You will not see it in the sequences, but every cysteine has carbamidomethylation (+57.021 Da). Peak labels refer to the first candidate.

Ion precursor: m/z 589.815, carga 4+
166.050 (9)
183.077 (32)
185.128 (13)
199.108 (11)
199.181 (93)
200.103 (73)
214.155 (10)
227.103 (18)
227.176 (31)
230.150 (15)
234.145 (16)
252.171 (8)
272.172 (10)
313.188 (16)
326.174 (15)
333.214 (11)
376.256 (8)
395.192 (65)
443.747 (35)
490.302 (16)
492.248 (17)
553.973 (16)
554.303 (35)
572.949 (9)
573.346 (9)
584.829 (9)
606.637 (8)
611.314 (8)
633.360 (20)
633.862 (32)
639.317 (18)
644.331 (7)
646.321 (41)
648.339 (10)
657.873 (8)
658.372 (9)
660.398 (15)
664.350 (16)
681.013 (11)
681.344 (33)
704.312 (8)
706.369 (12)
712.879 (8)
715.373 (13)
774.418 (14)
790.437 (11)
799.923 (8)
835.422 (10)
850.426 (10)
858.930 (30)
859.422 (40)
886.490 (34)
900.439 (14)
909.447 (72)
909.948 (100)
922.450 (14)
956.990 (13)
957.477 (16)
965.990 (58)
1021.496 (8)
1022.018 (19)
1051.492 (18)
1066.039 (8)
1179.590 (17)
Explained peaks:
909.948 y16++ M+1
199.181 a2
909.447 y16++
965.990 y17++
227.176 b2
858.930 y15++
1051.492 y9
1179.590 y10
957.477 y17-NH3++
490.302 y4
313.188 LAQ internal
900.439 y16-H2O++
922.450 y8
715.373 y12++
956.990 y17-H2O++
706.369 y6
835.422 y7
850.426 y15-NH3++
572.949 y15+++
1021.496 y18-NH3++
606.637 y16+++
376.256 y3
644.331 y17+++
Peptide call: ILAQITGTEHLKESETDNTKK, probability 0.99
Calculated mass: 2355.2282 Da
Intensity explained: 43%
Source protein: PDZ and LIM domain 5 (PDLIM5, A0A8D1KNL1)
Taxon: Sus scrofa
Order taken from the database: A3-Q4, G7-E9, H10-L11, T16-D17, T19-K21

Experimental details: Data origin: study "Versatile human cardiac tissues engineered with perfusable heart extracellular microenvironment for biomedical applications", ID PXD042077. Species sampled: Sus scrofa domesticus. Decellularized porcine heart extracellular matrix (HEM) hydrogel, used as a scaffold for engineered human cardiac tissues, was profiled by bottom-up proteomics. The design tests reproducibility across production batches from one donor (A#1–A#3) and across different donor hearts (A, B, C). Conditions of this sample: material: decellularized heart extracellular matrix hydrogel. Digest: trypsin. Measured on Q Exactive HF (HCD).